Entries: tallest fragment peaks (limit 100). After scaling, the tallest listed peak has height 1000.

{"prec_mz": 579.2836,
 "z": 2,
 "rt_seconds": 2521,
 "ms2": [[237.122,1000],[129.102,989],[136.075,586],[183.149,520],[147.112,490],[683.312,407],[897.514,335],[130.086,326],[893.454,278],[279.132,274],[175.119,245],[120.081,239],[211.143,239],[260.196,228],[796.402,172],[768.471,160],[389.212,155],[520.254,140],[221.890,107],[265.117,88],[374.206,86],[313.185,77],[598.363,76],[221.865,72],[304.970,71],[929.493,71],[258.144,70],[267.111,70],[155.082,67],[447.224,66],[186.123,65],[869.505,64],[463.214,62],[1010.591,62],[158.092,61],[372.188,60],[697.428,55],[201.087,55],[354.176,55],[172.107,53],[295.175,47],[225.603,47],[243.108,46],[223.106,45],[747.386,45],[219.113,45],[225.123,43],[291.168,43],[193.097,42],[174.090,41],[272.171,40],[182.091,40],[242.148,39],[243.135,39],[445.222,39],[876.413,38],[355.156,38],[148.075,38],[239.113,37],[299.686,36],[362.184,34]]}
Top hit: TYPLYMNQK
Estimated confidence: 0.99
Elemental formula: C53H80N12O15S; Theoretical neutral mass: 1156.5587 Da; Bonds covered: 6 of 8; Source protein: N-myc-interactor (Nmi, O35309); Protein's organism: Mus musculus; Observed mass: 1156.553 Da; Order not fixed by the main ion series: T1-Y2, N7-Q8
Fragment assignments: {"129.102": "y1-H2O", "130.086": "y1-NH3", "136.075": "imm Y", "147.112": "y1", "183.149": "internal PL-CO", "211.143": "internal PL", "237.122": "a2", "243.108": "internal NQ", "258.144": "y2-NH3", "265.117": "b2", "372.188": "y3-NH3", "374.206": "internal YPL", "389.212": "y3", "447.224": "y7(2+)", "520.254": "y4", "683.312": "y5", "796.402": "y6", "876.413": "y7-NH3", "893.454": "y7"}

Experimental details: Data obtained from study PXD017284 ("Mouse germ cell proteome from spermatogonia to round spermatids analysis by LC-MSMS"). The sample derives from Mus musculus. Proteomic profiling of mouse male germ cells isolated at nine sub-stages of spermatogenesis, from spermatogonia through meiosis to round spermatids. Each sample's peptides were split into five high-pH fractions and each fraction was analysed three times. The sample: material: male germ cells; fraction: fraction 4. Digestion enzyme: trypsin. Instrument: Q Exactive HF; fragmentation: HCD.